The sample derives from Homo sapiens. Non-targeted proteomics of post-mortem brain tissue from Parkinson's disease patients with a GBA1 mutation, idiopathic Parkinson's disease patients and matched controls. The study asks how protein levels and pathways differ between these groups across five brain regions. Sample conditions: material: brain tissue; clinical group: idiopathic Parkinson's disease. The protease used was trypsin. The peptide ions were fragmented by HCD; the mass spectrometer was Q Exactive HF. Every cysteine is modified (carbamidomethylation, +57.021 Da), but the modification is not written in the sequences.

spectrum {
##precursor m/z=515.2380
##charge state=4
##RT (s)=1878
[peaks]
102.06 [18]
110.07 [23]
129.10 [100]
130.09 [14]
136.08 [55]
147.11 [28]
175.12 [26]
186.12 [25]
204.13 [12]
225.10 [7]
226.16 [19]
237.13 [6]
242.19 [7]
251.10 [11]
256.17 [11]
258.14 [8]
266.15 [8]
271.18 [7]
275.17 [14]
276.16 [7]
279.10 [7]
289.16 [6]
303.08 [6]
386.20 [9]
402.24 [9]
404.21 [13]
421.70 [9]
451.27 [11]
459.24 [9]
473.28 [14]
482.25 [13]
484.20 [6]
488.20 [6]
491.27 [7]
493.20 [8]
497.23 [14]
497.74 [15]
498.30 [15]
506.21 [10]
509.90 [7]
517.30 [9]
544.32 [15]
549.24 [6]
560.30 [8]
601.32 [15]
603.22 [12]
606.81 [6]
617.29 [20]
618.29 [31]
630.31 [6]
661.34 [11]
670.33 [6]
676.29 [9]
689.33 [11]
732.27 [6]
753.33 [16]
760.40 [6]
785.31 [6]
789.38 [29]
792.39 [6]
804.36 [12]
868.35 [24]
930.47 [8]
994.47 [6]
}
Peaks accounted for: 129.10 y1-H2O, 147.11 y1, 186.12 y2-H2O, 102.06 imm(E), 130.09 y1-NH3, 275.17 y3, 404.21 y4, 603.22 b5, 204.13 y2, 386.20 y4-H2O, 517.30 y5, 258.14 y3-NH3, 606.81 y12(2+), 732.27 b6, 488.20 b4
Proposed peptide: KDEDDENGPKPNSDLEAGK - 99%
Monoisotopic mass: 2056.9185 Da
Mass error: +2.1 ppm
Intensity explained: 32%
Bond coverage: 9 of 18
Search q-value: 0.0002
Protein: Sodium channel protein type 2 subunit alpha (SCN2A, Q99250)
Protein positions: 42-60
Order taken from the database: K1-D4, G8-D14